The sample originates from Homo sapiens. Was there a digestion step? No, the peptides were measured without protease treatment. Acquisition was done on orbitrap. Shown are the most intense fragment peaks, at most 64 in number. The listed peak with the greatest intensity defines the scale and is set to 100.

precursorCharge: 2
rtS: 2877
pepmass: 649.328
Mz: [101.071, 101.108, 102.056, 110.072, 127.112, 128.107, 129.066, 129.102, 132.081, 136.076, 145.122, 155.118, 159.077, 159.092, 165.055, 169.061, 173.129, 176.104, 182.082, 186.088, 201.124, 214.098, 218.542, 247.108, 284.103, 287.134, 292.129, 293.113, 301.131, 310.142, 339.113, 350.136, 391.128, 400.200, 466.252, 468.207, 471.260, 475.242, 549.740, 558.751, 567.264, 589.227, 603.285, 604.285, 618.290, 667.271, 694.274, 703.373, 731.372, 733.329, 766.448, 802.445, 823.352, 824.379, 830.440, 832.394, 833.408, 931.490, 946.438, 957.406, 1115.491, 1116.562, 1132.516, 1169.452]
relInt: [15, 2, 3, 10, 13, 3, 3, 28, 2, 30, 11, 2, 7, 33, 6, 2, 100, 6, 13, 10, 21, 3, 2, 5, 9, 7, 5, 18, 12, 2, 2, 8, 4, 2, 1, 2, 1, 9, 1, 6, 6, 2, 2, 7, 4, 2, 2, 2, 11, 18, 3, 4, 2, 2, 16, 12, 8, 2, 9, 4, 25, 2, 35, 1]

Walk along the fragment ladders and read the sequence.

Precursor record: m/z 649.328 | charge 2+ | neutral mass 1296.641 Da.

In the y series, reading runs from the C-terminus and begins at water plus a proton (19.018):
y1 182.082: +163.064 = Y
y2 310.142: +128.060 = Q
y4 468.207: +158.065 = maybe A + S, or G + T; order not shown
Final y -> MH+: 829.44 = a stretch that the mass alone does not identify

For the b series, read from the N-terminus and start from a proton (1.007):
b? 471.260: +470.253 = a stretch that the mass alone does not identify
b? 618.290: +147.030 = M(+15.99)
b? 731.372: +113.082 = L/I
b? 830.440: +99.068 = V
b? 931.490: +101.050 = T
b? 1116.562: +185.072 = maybe A + N, or G + Q; order not shown
Delta (MH+ - H2O - last b): 163.08 = Y

From b 931.490, y 310.142 and the neutral mass: 57.02 = G

So far the sequence reads <470.253>M(ox)LVTGQY, with masses in place of the unread parts. Any L could be I.

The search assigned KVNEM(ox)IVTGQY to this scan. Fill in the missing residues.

470.253: KVNE, 470.249 by calculation
Whole peptide: calculated 1296.638 Da, measured 1296.641.

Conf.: 0.99
Matched peaks:
101.071  imm Q
101.108  a(1)
102.056  imm E
136.076  imm Y
182.082  y(1)
287.134  internal TGQ
292.129  y(2)-H2O
293.113  y(2)-NH3
301.131  b(5)-NH3^2
310.142  y(2)
350.136  y(3)-NH3
391.128  internal NEM(ox)
466.252  b(8)^2
468.207  y(4)
471.260  b(4)
618.290  b(5)
731.372  b(6)
766.448  b(7)-CH4SO
802.445  a(7)
830.440  b(7)
931.490  b(8)
1116.562  b(10)